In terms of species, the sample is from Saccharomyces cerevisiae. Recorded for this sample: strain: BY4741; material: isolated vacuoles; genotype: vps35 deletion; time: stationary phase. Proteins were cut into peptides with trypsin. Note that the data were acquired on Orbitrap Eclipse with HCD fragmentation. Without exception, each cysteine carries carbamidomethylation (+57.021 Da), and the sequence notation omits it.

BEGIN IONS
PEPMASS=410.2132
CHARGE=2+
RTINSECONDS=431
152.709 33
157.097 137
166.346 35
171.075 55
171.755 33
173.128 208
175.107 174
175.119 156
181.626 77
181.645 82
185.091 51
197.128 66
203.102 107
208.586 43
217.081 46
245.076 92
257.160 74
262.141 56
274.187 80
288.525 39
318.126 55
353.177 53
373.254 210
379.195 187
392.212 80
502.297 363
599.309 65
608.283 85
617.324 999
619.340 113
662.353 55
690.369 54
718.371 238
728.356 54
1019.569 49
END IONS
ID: TTDEVVR [firm]
PTMs: none | Monoisotopic mass: 818.4134 Da | Precursor mass error: -1.9 ppm | Bonds covered: 6 of 6 | Organism: Saccharomyces cerevisiae | Precursor neutral mass: 818.412 Da | Order not shown by the fragments: none
Ion assignments: a2 (175.11) | y1 (175.12) | b2-18 (185.09) | b2 (203.10) | TD internal (217.08) | DE internal (245.08) | y2-17 (257.16) | y2 (274.19) | b3 (318.13) | y3 (373.25) | y4 (502.30) | y5-18 (599.31) | y5 (617.32) | y6 (718.37)